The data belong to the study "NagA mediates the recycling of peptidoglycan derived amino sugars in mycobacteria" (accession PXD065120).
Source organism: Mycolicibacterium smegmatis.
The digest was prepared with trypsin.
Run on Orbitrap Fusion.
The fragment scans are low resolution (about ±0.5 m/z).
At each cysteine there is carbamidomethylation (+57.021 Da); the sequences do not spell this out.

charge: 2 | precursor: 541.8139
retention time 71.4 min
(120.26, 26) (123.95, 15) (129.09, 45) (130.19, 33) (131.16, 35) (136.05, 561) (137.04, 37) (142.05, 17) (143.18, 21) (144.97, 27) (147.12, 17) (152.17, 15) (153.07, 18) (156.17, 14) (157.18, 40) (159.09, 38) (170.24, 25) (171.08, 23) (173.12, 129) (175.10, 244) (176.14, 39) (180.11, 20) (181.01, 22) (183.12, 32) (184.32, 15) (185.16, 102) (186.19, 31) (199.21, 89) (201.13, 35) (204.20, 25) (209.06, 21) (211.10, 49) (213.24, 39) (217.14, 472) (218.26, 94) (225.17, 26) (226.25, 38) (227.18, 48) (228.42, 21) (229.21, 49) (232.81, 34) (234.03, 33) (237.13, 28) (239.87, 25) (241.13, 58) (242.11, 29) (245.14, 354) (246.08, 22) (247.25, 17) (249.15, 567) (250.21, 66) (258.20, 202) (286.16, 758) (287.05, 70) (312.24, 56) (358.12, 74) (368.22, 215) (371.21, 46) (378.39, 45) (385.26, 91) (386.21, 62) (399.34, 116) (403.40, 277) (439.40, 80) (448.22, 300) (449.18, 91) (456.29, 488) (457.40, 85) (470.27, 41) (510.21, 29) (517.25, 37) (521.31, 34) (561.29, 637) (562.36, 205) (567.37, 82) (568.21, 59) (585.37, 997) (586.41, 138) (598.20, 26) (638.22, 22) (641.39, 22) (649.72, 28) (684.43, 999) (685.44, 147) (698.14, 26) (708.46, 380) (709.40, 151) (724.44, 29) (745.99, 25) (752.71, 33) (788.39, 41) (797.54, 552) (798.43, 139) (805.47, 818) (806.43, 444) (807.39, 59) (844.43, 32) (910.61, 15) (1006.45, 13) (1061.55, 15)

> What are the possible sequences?
DGLLVEAPLR (99%)

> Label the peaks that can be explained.
- y1-H2O, 157.18
- b2, 173.12
- y1, 175.10
- a3, 258.20
- b3, 286.16
- y3-NH3, 368.22
- a4, 371.21
- y3, 385.26
- b4, 399.34
- y4, 456.29
- y4+i, 457.40
- y5-H2O, 567.37
- y5, 585.37
- y5+i, 586.41
- y6, 684.43
- y6+i, 685.44
- y7, 797.54
- y7+i, 798.43

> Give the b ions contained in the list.
b2, b3 and b4.

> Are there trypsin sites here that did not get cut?
Missed cleavages: none.